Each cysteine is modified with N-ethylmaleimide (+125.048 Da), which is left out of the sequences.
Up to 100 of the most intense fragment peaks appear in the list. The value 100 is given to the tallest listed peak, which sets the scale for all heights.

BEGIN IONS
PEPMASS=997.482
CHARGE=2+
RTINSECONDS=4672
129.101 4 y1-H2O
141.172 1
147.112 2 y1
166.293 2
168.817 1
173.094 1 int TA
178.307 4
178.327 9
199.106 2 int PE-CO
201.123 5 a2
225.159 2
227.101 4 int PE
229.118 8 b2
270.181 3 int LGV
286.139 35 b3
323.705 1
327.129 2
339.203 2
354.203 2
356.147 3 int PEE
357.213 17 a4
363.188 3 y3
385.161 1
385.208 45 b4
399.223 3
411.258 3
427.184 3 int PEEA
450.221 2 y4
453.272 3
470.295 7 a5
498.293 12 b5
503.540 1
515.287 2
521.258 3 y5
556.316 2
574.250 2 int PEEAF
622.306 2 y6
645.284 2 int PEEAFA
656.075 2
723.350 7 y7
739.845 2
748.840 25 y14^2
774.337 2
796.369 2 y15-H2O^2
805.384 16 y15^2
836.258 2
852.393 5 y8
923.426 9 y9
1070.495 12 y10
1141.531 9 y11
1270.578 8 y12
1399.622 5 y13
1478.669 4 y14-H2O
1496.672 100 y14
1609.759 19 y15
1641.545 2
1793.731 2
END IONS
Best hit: DLGVLPEEAFAETTASSEK - 0.99
Formula: C86H136N20O34 | Calculated monoisotopic mass: 1992.9528 Da | Explained intensity: 88% | Backbone bonds with an ion: 16 of 18 | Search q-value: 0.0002

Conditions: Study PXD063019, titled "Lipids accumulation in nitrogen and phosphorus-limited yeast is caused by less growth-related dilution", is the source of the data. The study covers Yarrowia lipolytica and Rhodotorula toruloides. Experimental condition: strain: IFO0880; material: cells; method: label-free data-dependent acquisition, Orbitrap Fusion Lumos. The enzyme used for digestion was trypsin. Fragment ions were generated by HCD.